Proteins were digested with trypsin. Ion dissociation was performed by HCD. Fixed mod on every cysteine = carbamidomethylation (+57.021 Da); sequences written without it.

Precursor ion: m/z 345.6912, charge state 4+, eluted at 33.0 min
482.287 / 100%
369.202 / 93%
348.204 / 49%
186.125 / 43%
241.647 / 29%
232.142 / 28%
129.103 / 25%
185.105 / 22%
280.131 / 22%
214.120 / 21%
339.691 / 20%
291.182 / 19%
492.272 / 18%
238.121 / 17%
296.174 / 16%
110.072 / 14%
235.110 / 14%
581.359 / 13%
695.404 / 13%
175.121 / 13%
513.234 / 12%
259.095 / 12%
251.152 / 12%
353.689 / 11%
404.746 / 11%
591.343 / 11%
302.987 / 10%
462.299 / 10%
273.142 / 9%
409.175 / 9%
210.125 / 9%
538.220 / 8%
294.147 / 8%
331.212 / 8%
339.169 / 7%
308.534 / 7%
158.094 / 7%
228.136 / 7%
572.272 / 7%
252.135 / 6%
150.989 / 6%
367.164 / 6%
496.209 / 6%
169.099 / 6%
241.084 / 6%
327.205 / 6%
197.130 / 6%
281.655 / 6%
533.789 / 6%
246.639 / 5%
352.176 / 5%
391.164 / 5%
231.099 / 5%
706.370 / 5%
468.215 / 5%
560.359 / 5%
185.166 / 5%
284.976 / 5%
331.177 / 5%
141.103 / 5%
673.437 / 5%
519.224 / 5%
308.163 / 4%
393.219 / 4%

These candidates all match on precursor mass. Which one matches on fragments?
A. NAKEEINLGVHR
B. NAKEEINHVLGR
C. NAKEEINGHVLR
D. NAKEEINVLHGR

Choose D, NAKEEINVLHGR. Per candidate, the matched b and y ions number 8 for A, 9 for B, 8 for C and 13 for D.

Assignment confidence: firm
Assigned peaks: 110.07 (Imm-H); 158.09 (a2+); 175.12 (y1+); 185.11 (y3++); 186.13 (int(NV-CO)); 214.12 (int(NV)); 228.14 (int(IN)); 231.10 (int(EE-CO)); 232.14 (y2+); 241.08 (int(EE-H2O)); 241.65 (y4++); 251.15 (int(LH)); 259.10 (int(EE)); 291.18 (y5++); 296.17 (b3-H2O+); 327.21 (int(INV)); 339.69 (y6-NH3++); 348.20 (y6++); 352.18 (y3-NH3+); 369.20 (y3+); 404.75 (y7++); 482.29 (y4+); 533.79 (y9++); 572.27 (b5+); 581.36 (y5+); 695.40 (y6+)